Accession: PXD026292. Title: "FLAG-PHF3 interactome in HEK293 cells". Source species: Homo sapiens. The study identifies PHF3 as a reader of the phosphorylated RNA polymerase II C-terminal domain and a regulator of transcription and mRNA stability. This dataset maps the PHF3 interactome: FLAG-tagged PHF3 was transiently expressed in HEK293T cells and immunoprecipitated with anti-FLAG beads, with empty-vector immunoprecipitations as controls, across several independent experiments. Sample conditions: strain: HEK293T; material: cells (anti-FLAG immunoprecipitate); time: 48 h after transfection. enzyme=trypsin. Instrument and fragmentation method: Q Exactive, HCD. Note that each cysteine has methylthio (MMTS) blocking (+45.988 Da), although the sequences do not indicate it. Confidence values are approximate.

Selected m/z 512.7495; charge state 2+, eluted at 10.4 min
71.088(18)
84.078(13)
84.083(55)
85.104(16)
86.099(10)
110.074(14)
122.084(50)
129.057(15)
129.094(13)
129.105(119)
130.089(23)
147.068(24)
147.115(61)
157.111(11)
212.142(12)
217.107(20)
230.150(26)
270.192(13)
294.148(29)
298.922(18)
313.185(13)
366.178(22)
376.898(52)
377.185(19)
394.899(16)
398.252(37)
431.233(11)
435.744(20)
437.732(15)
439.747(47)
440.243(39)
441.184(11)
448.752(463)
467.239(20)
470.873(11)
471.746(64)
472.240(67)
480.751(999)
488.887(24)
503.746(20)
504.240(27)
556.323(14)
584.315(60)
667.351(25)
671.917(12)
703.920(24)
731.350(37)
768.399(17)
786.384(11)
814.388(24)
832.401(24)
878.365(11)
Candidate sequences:
* RLQGEM[Oxidation]M[Oxidation]K 0.90
Molecular formula: C40H73N13O14S2; Error: +0.3 ppm; Cleavages seen: 5 of 7; Protein match: Vesicle-associated membrane protein-associated protein A (VAPA, Q9P0L0); Protein positions: 181-188; Measured neutral mass: 1023.484 Da; Order not shown by the fragments: R1-L2, G4-E5
Peak identities: 130.089 = y1-NH3, 147.115 = y1, 230.150 = y2-CH4SO, 270.192 = b2, 294.148 = y2, 366.178 = b6++, 377.185 = y3-CH4SO, 398.252 = b3, 441.184 = y3, 480.751 = precursor-CH4SO++, 503.746 = precursor-H2O++, 504.240 = precursor-NH3++, 556.323 = a5, 584.315 = b5, 667.351 = b6-CH4SO, 731.350 = b6, 814.388 = b7-CH4SO